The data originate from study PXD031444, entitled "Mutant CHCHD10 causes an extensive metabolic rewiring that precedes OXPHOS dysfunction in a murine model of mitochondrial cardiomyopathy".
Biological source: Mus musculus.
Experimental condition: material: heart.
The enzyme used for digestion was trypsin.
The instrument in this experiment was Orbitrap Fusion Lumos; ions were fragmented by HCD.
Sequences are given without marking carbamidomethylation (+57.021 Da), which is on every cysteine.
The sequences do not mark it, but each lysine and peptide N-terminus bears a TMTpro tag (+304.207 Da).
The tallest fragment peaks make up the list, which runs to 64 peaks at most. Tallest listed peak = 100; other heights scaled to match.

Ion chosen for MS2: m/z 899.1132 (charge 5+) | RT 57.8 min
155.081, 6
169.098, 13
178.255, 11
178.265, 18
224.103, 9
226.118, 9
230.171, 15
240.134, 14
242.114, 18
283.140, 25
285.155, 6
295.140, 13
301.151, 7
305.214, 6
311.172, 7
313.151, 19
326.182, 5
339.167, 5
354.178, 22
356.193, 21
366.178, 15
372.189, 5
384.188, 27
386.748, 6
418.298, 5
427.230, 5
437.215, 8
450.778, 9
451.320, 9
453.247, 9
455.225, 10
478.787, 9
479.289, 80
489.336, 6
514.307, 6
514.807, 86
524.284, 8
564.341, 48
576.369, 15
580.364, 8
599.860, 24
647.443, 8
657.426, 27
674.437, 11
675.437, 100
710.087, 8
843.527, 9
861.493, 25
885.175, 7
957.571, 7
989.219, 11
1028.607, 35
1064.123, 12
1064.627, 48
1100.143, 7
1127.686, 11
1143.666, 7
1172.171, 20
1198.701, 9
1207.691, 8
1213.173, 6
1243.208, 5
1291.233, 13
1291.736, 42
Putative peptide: LASVPAGGAVAVSAAPGSAAPAAGSAPAAAEEKKDEK
Chance of being right: 0.99
Modified residues: only the fixed ones | Elemental formula: C172[13C]28H332N44[15N]8O62 | Bonds covered: 19 of 36 | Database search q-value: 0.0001 | Order taken from the database: P5-A6, A11-A15, P16-A19, P27-D35
Identified fragments: 675.44 [b4] | 1064.63 [y11^2+] | 1291.74 [y17^2+] | 1028.61 [b9] | 384.19 [PGSAA internal] | 657.43 [b4-H2O] | 861.49 [y17^3+] | 283.14 [PAGG internal] | 354.18 [PAGGA internal] | 1172.17 [y14^2+] | 313.15 [APGS internal] | 242.11 [PGS internal] | 576.37 [b3] | 240.13 [AAP internal] | 169.10 [PA internal] | 1127.69 [b10] | 989.22 [y22^3+] | 455.23 [PAAGSA internal] | 453.25 [PAGGAV internal] | 224.10 [PGS-H2O internal] | 226.12 [PAG internal] | 451.32 [y1] | 843.53 [b6] | 710.09 [y11^3+] | 1207.69 [y15^2+] | 647.44 [a4] | 580.36 [y2] | 957.57 [b8] | 885.18 [y18^3+] | 311.17 [AAPA internal] | 1143.67 [y13^2+] | 1100.14 [y12^2+] | 155.08 [PG internal] | 285.16 [GGAV internal] | 489.34 [b2] | 305.21 [cleaved tag] | 418.30 [b1] | 1243.21 [y16^2+]